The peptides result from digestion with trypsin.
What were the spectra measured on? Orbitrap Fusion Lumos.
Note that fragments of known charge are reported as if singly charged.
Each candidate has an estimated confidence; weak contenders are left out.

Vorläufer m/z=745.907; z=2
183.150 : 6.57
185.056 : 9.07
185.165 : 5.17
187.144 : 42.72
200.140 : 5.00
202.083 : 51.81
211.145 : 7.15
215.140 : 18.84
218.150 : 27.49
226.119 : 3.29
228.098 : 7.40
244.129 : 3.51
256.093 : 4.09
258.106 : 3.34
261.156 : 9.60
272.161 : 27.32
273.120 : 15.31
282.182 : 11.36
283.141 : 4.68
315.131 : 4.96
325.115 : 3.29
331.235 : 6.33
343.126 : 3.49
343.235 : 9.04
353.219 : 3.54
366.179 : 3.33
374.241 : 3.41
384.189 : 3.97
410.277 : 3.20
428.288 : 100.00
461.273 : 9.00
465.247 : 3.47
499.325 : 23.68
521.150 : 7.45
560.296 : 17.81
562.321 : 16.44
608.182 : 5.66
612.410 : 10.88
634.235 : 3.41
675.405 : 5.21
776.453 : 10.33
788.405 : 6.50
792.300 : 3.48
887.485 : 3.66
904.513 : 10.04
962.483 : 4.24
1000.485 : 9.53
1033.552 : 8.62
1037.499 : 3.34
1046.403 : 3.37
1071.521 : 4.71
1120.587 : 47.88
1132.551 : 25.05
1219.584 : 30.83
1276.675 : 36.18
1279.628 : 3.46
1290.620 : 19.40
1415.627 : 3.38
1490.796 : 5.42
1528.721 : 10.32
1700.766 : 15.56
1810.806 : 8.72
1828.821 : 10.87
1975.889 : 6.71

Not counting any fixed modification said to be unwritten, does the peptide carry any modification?
The answer is no.

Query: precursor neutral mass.
Taking the proton mass 1.00728 off the m/z and then multiplying by 2 gives 1489.799 Da.

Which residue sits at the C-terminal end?
Lysine, i.e. K.

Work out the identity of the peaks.
261.16 → y2
374.24 → y3
461.27 → y4
562.32 → y5
675.41 → y6
776.45 → y7
904.51 → y8
1033.55 → y9
1120.59 → y10
1276.68 → y12
215.14 → b2
272.16 → b3
244.13 → y2-NH3
887.49 → y8-NH3
353.22 → b4-H2O
187.14 → a2

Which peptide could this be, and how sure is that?
TLGVSEQTITSINK
Confidence in the match: secure
Also possible: none found

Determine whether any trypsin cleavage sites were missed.
Missed sites: 0.